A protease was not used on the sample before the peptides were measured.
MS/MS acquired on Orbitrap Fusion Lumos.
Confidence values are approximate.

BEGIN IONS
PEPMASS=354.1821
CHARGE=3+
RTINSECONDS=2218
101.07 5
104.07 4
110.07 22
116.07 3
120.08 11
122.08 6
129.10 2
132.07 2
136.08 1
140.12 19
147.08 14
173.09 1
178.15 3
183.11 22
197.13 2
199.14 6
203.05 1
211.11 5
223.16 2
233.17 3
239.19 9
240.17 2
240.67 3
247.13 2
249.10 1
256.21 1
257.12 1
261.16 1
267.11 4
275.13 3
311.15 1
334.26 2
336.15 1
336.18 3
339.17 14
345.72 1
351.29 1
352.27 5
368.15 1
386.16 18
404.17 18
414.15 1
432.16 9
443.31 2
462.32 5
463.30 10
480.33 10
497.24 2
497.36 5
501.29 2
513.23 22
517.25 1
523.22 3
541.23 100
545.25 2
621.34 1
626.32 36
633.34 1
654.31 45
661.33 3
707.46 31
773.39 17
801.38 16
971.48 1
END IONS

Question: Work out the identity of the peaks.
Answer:
| m/z | ion |
|---|---|
| 147.08 | y2+ +GA |
| 267.11 | b2+ +HE |
| 404.17 | b3+ +H |
| 541.23 | b4+ +H |
| 654.31 | b5+ +I |
| 801.38 | b6+ +F |
| 971.48 | b8+ +LG |
| 249.10 | b2-H2O+ |
| 386.16 | b3-H2O+ |
| 523.22 | b4-H2O+ |
| 513.23 | a4+ |
| 626.32 | a5+ |
| 773.39 | a6+ |
| 233.17 | internal IF-CO |
| 247.13 | internal HH-CO |
| 261.16 | internal IF |
| 275.13 | internal HH |
| 517.25 | internal EHHI |
| 110.07 | imm. H |
| 120.08 | imm. F |

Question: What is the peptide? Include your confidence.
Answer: HEHHIFLGA, 99%

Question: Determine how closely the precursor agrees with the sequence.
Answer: The calculated m/z comes out at 354.1823, for an error of -0.5 ppm.

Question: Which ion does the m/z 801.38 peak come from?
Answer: The annotation at m/z 801.38 is b6+, which stands for the first 6 residues (HEHHIF), charge 1+.

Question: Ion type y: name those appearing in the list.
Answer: y2.

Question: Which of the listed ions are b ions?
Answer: b2, b3, b4, b5, b6 and b8.